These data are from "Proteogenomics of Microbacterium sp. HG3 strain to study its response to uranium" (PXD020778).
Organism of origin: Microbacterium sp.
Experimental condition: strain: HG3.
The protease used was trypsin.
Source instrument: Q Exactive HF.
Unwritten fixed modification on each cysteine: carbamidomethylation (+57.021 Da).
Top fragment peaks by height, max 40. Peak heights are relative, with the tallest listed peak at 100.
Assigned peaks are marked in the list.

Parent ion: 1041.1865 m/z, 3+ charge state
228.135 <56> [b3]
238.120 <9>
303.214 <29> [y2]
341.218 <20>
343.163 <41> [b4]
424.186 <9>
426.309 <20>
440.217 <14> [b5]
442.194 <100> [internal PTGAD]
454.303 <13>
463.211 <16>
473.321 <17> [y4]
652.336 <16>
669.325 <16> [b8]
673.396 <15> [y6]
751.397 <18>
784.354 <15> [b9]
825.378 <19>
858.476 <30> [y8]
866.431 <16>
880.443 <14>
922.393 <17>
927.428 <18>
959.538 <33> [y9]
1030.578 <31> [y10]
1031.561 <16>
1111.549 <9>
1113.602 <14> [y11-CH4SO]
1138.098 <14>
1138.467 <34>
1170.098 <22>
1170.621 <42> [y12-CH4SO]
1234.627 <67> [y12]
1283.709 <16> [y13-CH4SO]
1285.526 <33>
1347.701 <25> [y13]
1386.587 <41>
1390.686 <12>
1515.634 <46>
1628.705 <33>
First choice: GVADPTGADPLVEYEM(ox)LLGM(ox)ATGQAEAVRK [0.90]
Share of listed intensity explained: 55%
Bonds covered: 13 of 29
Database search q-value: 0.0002
Order not shown by the fragments: G1-A3, T6-A8, P10-L17, G19-M20, G23-Q24, A25-E26, A27-V28, R29-K30
Looks chimeric with: LGLGLLETFSEACEVCAGR, 2+, precursor 1041.51. Ions: b4 (341.218), b5 (454.303), y4 (463.211), y8 (922.393), y10 (1138.467), y12 (1386.587), y13 (1515.634), y14 (1628.705)